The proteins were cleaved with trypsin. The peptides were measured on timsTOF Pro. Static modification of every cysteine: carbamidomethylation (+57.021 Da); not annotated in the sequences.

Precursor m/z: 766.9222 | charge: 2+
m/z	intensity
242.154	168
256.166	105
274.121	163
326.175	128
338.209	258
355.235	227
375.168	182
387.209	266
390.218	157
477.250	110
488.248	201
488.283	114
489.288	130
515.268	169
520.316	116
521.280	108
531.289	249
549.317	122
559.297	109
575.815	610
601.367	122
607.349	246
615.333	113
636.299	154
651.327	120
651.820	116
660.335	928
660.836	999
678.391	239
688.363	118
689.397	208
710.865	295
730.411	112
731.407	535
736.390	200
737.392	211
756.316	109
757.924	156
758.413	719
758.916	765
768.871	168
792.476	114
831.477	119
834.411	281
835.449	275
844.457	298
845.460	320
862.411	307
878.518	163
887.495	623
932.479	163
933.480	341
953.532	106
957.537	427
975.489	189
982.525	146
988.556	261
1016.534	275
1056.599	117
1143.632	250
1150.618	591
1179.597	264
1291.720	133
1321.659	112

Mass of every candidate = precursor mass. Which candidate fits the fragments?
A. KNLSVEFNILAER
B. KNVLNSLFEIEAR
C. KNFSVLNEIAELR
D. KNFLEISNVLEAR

The answer is C, KNFSVLNEIAELR. Ion types: b and y; matched: 3 for A, 1 for B, 11 for C and 3 for D.

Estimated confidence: secure
Fragment matches: 390.218 -> b3+, 477.250 -> b4+, 488.283 -> y4+, 559.297 -> b5-NH3+, 601.367 -> y5+, 689.397 -> b6+, 730.411 -> y6+, 757.924 -> p-H2O++, 758.413 -> p-NH3++, 758.916 -> p-NH3++ iso1, 844.457 -> y7+, 845.460 -> y7+ iso1, 932.479 -> b8+, 957.537 -> y8+, 1056.599 -> y9+, 1143.632 -> y10+